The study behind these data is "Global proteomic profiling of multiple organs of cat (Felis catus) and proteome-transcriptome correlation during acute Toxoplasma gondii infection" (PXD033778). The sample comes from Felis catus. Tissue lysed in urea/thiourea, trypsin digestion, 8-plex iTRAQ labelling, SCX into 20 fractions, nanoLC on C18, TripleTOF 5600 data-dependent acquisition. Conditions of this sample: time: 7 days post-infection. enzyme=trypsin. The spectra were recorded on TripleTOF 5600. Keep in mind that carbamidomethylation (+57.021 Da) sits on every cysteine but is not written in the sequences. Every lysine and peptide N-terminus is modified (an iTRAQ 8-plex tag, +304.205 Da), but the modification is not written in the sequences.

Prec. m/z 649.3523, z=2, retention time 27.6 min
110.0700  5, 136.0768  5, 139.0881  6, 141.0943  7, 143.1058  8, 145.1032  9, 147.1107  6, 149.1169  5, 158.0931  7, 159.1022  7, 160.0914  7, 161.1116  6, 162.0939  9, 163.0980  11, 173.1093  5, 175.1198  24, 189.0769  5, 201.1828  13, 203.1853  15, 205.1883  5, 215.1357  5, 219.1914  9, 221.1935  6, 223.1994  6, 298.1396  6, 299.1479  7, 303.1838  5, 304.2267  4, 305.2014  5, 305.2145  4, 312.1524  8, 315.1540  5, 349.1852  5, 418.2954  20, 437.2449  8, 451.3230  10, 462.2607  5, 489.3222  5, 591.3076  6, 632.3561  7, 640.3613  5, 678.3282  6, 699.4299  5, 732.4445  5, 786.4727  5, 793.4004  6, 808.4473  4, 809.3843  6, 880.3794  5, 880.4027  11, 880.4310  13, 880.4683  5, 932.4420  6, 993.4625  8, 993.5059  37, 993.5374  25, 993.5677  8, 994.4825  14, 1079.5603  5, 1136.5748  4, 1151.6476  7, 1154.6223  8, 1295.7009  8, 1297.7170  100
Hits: {"LAMSELSSR": "almost certain, 99%"}
Modified residues: only the fixed ones
Formula: C47[13C]7H96N15[15N]O18S
Error: -8.8 ppm
Bond coverage: 7 of 8
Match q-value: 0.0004
Interpreted peaks:
parent	1297.7170
y1	175.1198
b1	418.2954
y8	880.4310
y1-NH3	158.0931
y6	678.3282
y5	591.3076
y7	809.3843
y4	462.2607
parent-H2O 2+	640.3613
y3	349.1852
intact tag	305.2145